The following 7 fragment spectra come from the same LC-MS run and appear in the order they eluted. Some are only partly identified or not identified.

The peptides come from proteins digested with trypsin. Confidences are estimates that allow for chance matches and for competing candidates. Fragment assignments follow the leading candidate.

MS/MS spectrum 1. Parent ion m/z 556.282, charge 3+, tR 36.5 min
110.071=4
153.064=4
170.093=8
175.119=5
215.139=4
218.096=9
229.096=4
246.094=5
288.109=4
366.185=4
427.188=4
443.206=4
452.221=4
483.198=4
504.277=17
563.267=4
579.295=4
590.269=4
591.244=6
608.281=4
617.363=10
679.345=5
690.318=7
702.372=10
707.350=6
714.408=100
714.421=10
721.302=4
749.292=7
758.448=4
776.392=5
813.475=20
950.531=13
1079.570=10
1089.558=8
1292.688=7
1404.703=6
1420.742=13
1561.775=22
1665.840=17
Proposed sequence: not identified

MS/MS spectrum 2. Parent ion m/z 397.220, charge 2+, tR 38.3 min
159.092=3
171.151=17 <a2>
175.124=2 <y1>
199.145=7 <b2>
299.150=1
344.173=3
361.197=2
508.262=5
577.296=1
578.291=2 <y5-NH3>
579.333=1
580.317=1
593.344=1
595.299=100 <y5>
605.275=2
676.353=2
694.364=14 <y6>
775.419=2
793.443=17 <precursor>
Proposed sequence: VVMAAFR [50%]

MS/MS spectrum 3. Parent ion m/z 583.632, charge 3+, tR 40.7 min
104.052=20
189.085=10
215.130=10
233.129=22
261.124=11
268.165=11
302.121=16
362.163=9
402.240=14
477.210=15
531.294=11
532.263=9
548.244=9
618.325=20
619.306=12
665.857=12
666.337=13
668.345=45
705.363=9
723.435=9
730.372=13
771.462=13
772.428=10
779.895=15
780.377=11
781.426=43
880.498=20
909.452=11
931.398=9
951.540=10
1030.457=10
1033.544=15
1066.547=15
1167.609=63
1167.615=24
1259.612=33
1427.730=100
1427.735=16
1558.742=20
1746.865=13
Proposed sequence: unknown

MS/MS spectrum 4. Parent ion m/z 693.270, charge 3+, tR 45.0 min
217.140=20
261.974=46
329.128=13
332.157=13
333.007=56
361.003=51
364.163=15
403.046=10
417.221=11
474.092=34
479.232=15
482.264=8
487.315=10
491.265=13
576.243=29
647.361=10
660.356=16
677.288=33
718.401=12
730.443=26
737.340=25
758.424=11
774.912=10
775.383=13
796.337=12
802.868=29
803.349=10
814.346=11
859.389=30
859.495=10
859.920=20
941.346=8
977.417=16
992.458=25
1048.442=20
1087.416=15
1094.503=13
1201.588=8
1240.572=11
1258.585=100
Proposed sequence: no confident match

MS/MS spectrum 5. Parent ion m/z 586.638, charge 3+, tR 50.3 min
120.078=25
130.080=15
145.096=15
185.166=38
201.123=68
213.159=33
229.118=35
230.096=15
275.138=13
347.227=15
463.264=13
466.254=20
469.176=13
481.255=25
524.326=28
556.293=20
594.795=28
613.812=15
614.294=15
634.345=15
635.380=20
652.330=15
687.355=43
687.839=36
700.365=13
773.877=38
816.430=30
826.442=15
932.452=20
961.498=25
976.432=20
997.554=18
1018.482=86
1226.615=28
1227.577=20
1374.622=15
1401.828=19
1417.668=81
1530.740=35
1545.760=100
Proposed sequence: none found

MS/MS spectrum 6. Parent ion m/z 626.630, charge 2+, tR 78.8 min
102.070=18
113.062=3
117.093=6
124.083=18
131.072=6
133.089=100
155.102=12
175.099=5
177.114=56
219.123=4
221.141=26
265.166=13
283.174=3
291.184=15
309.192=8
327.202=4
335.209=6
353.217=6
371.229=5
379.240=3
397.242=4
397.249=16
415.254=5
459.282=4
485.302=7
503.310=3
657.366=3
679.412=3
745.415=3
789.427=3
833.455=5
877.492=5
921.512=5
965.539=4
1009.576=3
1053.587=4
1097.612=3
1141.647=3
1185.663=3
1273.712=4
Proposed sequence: no reliable match

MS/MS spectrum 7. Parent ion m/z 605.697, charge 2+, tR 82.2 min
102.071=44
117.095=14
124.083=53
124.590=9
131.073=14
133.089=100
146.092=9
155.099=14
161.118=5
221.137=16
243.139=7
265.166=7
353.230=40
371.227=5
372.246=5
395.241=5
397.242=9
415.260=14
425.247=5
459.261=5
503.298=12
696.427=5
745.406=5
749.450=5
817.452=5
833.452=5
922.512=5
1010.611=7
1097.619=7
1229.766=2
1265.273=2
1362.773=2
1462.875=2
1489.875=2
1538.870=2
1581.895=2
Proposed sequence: no reliable match